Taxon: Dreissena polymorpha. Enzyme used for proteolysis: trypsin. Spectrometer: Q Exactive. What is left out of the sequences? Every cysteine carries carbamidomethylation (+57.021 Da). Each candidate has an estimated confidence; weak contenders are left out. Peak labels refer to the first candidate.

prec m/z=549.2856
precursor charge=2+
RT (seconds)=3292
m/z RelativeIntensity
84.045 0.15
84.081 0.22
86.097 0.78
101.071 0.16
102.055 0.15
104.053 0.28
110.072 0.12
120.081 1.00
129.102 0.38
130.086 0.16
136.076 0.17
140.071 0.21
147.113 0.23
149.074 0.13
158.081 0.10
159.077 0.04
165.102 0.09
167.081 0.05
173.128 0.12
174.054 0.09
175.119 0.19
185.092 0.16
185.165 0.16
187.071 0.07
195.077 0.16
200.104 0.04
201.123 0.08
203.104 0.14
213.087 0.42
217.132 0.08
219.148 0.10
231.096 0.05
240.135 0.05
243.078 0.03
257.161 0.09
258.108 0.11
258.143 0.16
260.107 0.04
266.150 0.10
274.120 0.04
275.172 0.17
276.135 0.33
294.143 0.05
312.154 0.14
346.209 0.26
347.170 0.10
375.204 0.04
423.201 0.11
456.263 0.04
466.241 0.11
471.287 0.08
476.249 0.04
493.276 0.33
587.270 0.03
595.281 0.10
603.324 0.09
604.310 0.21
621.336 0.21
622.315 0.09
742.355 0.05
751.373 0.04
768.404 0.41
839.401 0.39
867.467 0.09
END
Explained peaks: 84.045: imm. E-H2O, 84.081: imm. K-NH3, 101.071: imm. Q, 102.055: a1, 120.081: imm. F, 129.102: y1-H2O, 130.086: y1-NH3, 147.113: y1, 173.128: TV-CO internal, 200.104: AQ internal, 201.123: TV internal, 203.104: a2, 213.087: b2-H2O, 231.096: b2, 257.161: y2-H2O, 258.143: y2-NH3, 275.172: y2, 276.135: FQ internal, 312.154: b3-H2O, 346.209: y3, 347.170: QFA internal, 375.204: VFQ internal, 423.201: FQF internal, 476.249: y4-NH3, 493.276: y4, 604.310: y5-NH3, 621.336: y5, 751.373: y6-NH3, 768.404: y6, 867.467: y7
First choice: ETVFQFAQK, high
Formula: C51H76N12O15
Precursor mass error: +1.2 ppm
Bonds covered: 7 of 8
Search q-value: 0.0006
From protein: Uncharacterized protein (DPMN_024711, A0A9D4LRV9)
Position in protein: 495-503
Measured neutral mass: 1096.557 Da
Order not shown by the fragments: E1-T2